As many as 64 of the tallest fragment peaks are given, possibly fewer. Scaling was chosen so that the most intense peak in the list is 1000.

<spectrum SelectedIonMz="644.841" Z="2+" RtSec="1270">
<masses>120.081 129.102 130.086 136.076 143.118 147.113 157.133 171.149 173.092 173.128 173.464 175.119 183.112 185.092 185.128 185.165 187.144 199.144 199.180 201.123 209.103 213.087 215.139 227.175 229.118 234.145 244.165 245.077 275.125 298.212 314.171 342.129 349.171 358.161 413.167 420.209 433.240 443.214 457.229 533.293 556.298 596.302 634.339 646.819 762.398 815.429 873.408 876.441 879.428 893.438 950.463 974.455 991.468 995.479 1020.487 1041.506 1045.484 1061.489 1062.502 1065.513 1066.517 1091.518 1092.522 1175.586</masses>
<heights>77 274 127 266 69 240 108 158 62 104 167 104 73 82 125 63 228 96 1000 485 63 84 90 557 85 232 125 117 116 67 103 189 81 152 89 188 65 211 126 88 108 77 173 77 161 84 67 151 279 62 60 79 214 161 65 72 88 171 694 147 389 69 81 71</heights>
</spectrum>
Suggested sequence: ILADNGATIADSK
Assignment confidence: 0.99
Bonds covered: 11 of 12; Observed mass: 1287.667 Da; Residues the ladder does not order: G6-A7
Annotation:
* 199.180 = a2
* 1062.502 = y11
* 227.175 = b2
* 129.102 = y1-18
* 147.113 = y1
* 234.145 = y2
* 187.144 = int. TI-28
* 991.468 = y10
* 420.209 = y4
* 634.339 = y6
* 762.398 = y8
* 876.441 = y9
* 130.086 = y1-17
* 185.128 = int. LA
* 157.133 = int. LA-28
* 215.139 = int. TI
* 533.293 = y5
* 1045.484 = y11-17
* 349.171 = y3
* 1175.586 = y12
* 298.212 = b3
* 173.092 = int. AT

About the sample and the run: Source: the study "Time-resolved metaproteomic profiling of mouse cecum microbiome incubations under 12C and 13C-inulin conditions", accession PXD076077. The protease here was trypsin. Run on Orbitrap Fusion, fragmented with HCD.